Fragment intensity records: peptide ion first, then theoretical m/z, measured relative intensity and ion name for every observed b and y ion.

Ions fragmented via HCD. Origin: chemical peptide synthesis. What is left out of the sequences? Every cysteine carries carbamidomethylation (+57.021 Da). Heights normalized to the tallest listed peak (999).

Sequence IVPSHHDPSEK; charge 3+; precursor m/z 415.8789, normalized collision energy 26
(147.11, 74) [y1]  (213.16, 196) [b2]  (425.20, 36) [y7^2+]  (460.24, 264) [y4]  (468.71, 35) [y8^2+]  (517.24, 999) [y9^2+]
(712.33, 68) [y6]

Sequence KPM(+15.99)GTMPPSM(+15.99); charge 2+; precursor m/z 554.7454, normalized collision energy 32
(166.05, 839) [y1]  (226.15, 127) [b2]  (253.09, 145) [y2]  (331.65, 80) [b6^2+]  (350.14, 265) [y3]  (447.19, 907) [y4]
(662.30, 999) [b6]  (759.35, 95) [b7]

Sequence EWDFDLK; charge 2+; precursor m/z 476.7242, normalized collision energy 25
(147.11, 155) [y1]  (260.20, 339) [y2]  (316.13, 23) [b2]  (319.16, 16) [y5^2+]  (375.22, 402) [y3]  (412.20, 50) [y6^2+]
(431.16, 4) [b3]  (522.29, 427) [y4]  (637.32, 999) [y5]  (693.25, 7) [b5]  (823.40, 30) [y6]

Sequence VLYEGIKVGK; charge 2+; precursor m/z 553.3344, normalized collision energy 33
(147.11, 62) [y1]  (204.13, 99) [y2]  (213.16, 487) [b2]  (301.21, 10) [y6^2+]  (303.20, 147) [y3]  (365.73, 20) [y7^2+]
(376.22, 54) [b3]  (431.30, 219) [y4]  (447.26, 264) [y8^2+]  (503.80, 146) [y9^2+]  (505.27, 13) [b4]  (544.38, 52) [y5]
(562.29, 22) [b5]  (601.40, 592) [y6]  (675.37, 11) [b6]  (730.45, 493) [y7]  (803.47, 37) [b7]  (893.51, 999) [y8]
(902.53, 17) [b8]  (959.56, 12) [b9]  (1006.59, 131) [y9]

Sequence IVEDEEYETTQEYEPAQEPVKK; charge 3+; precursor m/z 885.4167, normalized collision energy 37
(147.11, 86) [y1]  (213.16, 467) [b2]  (275.21, 295) [y2]  (342.20, 32) [b3]  (374.28, 35) [y3]  (448.76, 65) [y8^2+]
(457.23, 28) [b4]  (471.33, 835) [y4]  (586.27, 37) [b5]  (600.37, 147) [y5]  (715.31, 55) [b6]  (728.43, 78) [y6]
(799.47, 81) [y7]  (896.52, 999) [y8]  (970.47, 18) [y16^2+]  (1025.56, 165) [y9]  (1188.63, 231) [y10]  (1317.67, 135) [y11]
(1445.73, 63) [y12]  (1546.77, 51) [y13]  (1647.82, 70) [y14]  (1776.86, 26) [y15]

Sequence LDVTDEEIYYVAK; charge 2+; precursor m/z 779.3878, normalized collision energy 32
(147.11, 653) [y1]  (218.15, 330) [y2]  (229.12, 999) [b2]  (317.22, 254) [y3]  (480.28, 275) [y4]  (643.34, 366) [y5]
(756.43, 163) [y6]  (885.47, 186) [y7]  (1014.51, 181) [y8]  (1129.54, 326) [y9]  (1230.59, 435) [y10]  (1329.66, 120) [y11]

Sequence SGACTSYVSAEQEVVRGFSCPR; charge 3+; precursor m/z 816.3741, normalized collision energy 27
(145.06, 86) [b2]  (175.12, 41) [y1]  (216.10, 119) [b3]  (376.13, 124) [b4]  (477.18, 53) [b5]  (667.84, 65) [y11^2+]
(732.36, 108) [y12^2+]  (767.88, 219) [y13^2+]  (811.39, 999) [y14^2+]  (826.34, 34) [b8]  (860.93, 747) [y15^2+]  (942.46, 498) [y16^2+]
(985.97, 762) [y17^2+]  (1036.50, 589) [y18^2+]  (1116.51, 158) [y19^2+]

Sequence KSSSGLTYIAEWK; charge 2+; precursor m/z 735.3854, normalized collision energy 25
(147.11, 197) [y1]  (216.13, 168) [b2]  (303.17, 27) [b3]  (333.19, 999) [y2]  (390.20, 31) [b4]  (462.23, 147) [y3]
(533.27, 286) [y4]  (560.30, 177) [b6]  (569.29, 65) [b11^2+]  (646.36, 143) [y5]  (661.35, 108) [b7]  (809.42, 185) [y6]
(824.41, 123) [b8]  (910.47, 326) [y7]  (937.50, 250) [b9]  (1008.54, 191) [b10]  (1023.55, 97) [y8]  (1080.57, 156) [y9]
(1137.58, 982) [b11]  (1167.60, 151) [y10]  (1254.64, 404) [y11]  (1323.66, 204) [b12]  (1341.67, 656) [y12]

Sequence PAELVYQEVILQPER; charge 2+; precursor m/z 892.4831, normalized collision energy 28
(169.10, 185) [b2]  (175.12, 112) [y1]  (298.14, 542) [b3]  (401.21, 605) [y3]  (411.22, 819) [b4]  (510.29, 472) [b5]
(529.27, 313) [y4]  (642.36, 281) [y5]  (673.36, 149) [b6]  (755.44, 254) [y6]  (801.41, 115) [b7]  (854.51, 285) [y7]
(930.46, 153) [b8]  (983.55, 302) [y8]  (1029.53, 183) [b9]  (1111.61, 388) [y9]  (1142.61, 139) [b10]  (1255.69, 105) [b11]
(1274.67, 999) [y10]  (1373.74, 299) [y11]  (1383.75, 77) [b12]  (1486.83, 154) [y12]  (1615.87, 62) [y13]

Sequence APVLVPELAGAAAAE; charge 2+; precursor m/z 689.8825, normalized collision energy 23
(148.06, 434) [y1]  (169.10, 35) [b2]  (219.10, 999) [y2]  (268.17, 78) [b3]  (290.13, 262) [y3]  (361.17, 158) [y4]
(381.25, 239) [b4]  (432.21, 25) [y5]  (480.32, 942) [b5]  (489.23, 115) [y6]  (560.27, 88) [y7]  (577.37, 8) [b6]
(673.35, 25) [y8]  (706.41, 35) [b7]  (819.50, 101) [b8]  (890.53, 153) [b9]  (899.45, 608) [y10]  (947.56, 146) [b10]
(998.52, 37) [y11]  (1018.59, 336) [b11]  (1089.63, 386) [b12]  (1111.60, 13) [y12]  (1160.67, 430) [b13]  (1231.70, 78) [b14]